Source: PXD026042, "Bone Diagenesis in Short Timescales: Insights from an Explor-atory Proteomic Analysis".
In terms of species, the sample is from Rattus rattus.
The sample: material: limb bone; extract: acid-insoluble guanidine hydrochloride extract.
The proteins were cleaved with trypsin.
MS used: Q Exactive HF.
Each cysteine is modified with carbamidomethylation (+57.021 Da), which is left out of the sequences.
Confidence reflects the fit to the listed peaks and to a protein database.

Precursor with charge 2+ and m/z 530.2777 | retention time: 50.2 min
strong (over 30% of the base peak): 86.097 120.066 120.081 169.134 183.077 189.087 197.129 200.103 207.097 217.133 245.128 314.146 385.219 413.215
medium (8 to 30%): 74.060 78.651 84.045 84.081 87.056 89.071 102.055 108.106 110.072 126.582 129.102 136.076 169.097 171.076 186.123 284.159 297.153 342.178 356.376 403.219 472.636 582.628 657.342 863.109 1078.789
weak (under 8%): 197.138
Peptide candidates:
1. AQNVPFPVST (99%)
Modified residues: none
Molecular formula: C48H74N12O15
Protein: Alpha-2-HS-glycoprotein (Ahsg, P24090)
Position in protein: 188-197
Identified fragments:
- 120.07: y1
- 207.10: y2
- 403.22: y4
- 200.10: b2
- 314.15: b3
- 413.22: b4
- 657.34: b6
- 102.06: y1-H2O
- 189.09: y2-H2O
- 183.08: b2-NH3
- 385.22: a4
- 169.13: VP-CO internal
- 197.13: VP internal
- 217.13: PF-CO internal
- 245.13: PF internal
- 284.16: PVS internal
- 342.18: QNV internal
- 74.06: immonium T
- 84.05: immonium Q-NH3
- 87.06: immonium N
- 120.08: immonium F